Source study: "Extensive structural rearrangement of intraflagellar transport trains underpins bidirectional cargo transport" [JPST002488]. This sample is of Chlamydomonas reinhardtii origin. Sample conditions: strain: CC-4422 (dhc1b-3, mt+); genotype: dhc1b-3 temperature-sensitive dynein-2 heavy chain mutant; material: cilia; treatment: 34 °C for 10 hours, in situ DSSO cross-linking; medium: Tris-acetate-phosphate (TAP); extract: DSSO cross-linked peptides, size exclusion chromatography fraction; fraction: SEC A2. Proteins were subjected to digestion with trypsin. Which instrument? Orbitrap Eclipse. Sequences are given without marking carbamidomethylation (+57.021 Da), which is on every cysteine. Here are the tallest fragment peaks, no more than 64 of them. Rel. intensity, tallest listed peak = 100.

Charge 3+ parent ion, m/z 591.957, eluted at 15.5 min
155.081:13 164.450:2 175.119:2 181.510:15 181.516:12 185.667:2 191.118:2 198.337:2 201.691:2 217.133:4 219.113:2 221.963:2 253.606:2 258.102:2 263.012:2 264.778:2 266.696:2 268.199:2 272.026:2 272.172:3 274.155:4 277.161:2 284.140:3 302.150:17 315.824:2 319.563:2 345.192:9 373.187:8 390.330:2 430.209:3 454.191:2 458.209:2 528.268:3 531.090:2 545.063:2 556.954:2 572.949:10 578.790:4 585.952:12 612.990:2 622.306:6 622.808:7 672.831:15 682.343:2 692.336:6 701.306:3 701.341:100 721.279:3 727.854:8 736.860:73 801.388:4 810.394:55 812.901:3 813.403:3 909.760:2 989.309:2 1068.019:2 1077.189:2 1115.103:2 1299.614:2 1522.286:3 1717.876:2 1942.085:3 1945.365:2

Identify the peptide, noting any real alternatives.
  GPFAGTSTYATEYRPR (secure)

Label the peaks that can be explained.
* 155.081 = b2
* 175.119 = y1
* 191.118 = internal FA-CO
* 219.113 = internal FA
* 272.172 = y2
* 274.155 = a3
* 284.140 = b3-H2O
* 302.150 = b3
* 345.192 = a4
* 373.187 = b4
* 430.209 = b5
* 528.268 = y8++
* 572.949 = y15+++
* 578.790 = y9++
* 585.952 = p-H2O+++
* 622.306 = y10++
* 622.808 = y10++ iso1
* 672.831 = y11++
* 692.336 = y12-H2O++
* 701.341 = y12++
* 727.854 = y13-H2O++
* 736.860 = y13++
* 801.388 = y14-H2O++
* 810.394 = y14++